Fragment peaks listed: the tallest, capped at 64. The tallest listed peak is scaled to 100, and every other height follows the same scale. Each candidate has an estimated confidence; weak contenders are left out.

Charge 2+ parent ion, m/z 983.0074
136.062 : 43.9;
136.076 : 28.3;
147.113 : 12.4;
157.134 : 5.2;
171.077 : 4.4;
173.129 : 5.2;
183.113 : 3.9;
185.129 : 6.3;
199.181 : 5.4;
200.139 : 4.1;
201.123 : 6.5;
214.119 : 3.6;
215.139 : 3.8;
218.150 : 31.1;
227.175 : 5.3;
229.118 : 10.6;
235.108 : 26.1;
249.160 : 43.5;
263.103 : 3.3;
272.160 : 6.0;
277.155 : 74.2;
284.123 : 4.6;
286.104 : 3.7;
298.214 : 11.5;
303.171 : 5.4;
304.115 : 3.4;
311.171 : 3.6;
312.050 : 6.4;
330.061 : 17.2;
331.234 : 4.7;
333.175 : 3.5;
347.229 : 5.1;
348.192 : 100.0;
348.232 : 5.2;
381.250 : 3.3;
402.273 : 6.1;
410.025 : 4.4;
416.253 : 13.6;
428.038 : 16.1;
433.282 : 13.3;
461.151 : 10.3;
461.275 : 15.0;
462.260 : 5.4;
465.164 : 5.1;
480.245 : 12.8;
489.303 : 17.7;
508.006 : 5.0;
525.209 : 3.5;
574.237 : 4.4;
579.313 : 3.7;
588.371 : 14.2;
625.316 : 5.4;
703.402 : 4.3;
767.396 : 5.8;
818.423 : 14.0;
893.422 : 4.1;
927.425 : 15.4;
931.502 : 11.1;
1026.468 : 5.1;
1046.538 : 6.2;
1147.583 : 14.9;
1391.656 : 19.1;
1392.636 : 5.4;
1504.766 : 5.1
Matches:
* IYALLDETDIDDVSALAK (0.99)
Calculated mass: 1963.9990 Da
Cleavages seen: 15 of 17
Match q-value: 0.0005
Measured neutral mass: 1964.000 Da
Fragment ions: y1 +K = 147.11 | y2 +A = 218.15 | y3 +L = 331.23 | y4 +A = 402.27 | y5 +S = 489.30 | y6 +V = 588.37 | y7 +D = 703.40 | y9 +ID = 931.50 | y10 +D = 1046.54 | y13 +DET = 1391.66 | b2 +IY = 277.16 | b3 +A = 348.19 | b4 +L = 461.28 | b7 +LDE = 818.42 | b10 +TDI = 1147.58 | y2-H2O = 200.14 | y2-NH3 = 201.12 | a2 = 249.16 | a4 = 433.28 | internal AL-CO = 157.13 | internal AL = 185.13 | internal LL-CO = 199.18 | internal LL = 227.18 | internal LD = 229.12 | internal YA = 235.11 | internal SAL = 272.16 | internal ALL = 298.21 | internal DETD = 461.15 | immonium Y = 136.08

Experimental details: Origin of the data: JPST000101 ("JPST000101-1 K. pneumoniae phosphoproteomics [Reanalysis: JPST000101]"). The sample originates from Klebsiella pneumoniae. Conditions of this sample: extract: phosphopeptide enrichment. Protein digestion was performed with trypsin. Source instrument: TripleTOF 5600.